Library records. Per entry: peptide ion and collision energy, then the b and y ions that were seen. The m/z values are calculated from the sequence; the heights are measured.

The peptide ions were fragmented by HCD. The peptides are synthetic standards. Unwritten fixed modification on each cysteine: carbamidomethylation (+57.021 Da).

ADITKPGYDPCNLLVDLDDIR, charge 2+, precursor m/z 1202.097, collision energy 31
175.119 11 y1
288.203 46 y2
300.155 21 b3
401.203 42 b4
403.230 13 y3
529.298 4 b5
626.351 4 b6
631.341 29 y5
721.869 3 y12²⁺
746.368 10 y6
845.436 8 y7
846.436 3 b8
937.951 28 y16²⁺
958.520 11 y8
961.463 21 b9
1001.999 23 y17²⁺
1052.523 8 y18²⁺
1071.604 5 y9
1109.065 11 y19²⁺
1185.647 3 y10
1442.731 100 y12
1557.758 9 y13
1720.821 4 y14
1772.852 5 b16
1777.843 5 y15
1874.895 76 y16

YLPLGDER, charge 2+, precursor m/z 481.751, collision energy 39
175.119 20 y1
277.155 4 b2
304.162 100 y2
343.677 13 y6²⁺
419.188 3 y3
476.210 41 y4
589.294 47 y5
686.347 61 y6

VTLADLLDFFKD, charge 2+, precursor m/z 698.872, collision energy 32
134.045 1 y1
201.123 100 b2
262.140 71 y2
314.207 11 b3
385.245 17 b4
409.208 33 y3
500.271 8 b5
556.277 29 y4
613.356 4 b6
671.304 28 y5
784.388 21 y6
841.467 2 b8
897.472 18 y7
1012.499 35 y8
1083.536 49 y9
1196.620 33 y10
1297.667 13 y11

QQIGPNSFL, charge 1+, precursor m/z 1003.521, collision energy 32
257.124 60 b2
370.208 23 b3
427.230 10 b4
524.283 11 b5
577.298 100 y5
634.320 77 y6
725.358 8 b7
747.404 54 y7
872.426 14 b8

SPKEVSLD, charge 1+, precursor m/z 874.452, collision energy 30
185.092 22 b2
313.187 39 b3
442.230 94 b4
541.298 100 b5
628.330 37 b6
690.367 23 y6
741.414 46 b7
787.420 14 y7

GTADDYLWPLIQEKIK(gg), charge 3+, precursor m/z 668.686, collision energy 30
131.081 24 y1²⁺
159.076 25 b2
261.156 27 y1
345.140 7 b4
374.240 12 y2
380.222 8 y5²⁺
436.764 11 y6²⁺
460.167 7 b5
502.335 18 y3
541.832 94 y8²⁺
623.231 8 b6
631.377 38 y4
634.872 46 y9²⁺
736.315 21 b7
759.436 68 y5
872.520 58 y6
922.394 23 b8
985.604 20 y7
1019.447 7 b9
1082.657 100 y8
1132.531 8 b10
1268.736 12 y9